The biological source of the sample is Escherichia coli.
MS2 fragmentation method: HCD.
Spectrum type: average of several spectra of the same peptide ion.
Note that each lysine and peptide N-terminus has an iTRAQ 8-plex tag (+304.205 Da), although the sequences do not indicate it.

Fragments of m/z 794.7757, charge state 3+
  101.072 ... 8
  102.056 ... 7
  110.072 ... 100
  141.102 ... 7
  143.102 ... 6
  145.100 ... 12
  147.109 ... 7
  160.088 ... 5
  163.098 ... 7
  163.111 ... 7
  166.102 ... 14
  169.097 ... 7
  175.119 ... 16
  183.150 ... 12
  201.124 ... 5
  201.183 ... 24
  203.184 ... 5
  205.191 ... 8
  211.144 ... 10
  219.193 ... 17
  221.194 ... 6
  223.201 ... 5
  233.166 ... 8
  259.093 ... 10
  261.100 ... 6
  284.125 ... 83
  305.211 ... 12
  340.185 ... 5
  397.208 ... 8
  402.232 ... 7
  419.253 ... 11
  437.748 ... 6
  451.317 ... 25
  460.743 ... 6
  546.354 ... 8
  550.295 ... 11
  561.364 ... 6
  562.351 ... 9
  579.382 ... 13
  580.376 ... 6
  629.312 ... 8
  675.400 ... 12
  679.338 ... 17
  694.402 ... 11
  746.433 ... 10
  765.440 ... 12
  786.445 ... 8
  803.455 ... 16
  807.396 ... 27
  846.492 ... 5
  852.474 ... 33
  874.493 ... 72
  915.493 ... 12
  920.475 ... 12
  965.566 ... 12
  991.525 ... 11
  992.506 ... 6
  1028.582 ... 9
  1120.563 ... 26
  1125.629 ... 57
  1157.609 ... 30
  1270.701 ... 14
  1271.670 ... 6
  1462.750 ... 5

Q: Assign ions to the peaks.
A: 451.317 is y1, 579.382 is y2, 694.402 is y3, 765.440 is y4, 852.474 is y5, 965.566 is y6, 546.354 is b2, 675.400 is b3, 746.433 is b4, 803.455 is b5, 874.493 is b6, 1157.609 is b9, 1270.701 is b10, 561.364 is y2-H2O, 562.351 is y2-NH3, 846.492 is a6, 284.125 is int. PAD, 397.208 is int. PADL, 101.072 is Q immonium, 102.056 is E immonium, 305.211 is whole tag, 580.376 is y2 13C

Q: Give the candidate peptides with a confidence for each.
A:
#1 QIEAGAPADLFISADQK - 99%

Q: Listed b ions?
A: b2, b3, b4, b5, b6, b9 and b10.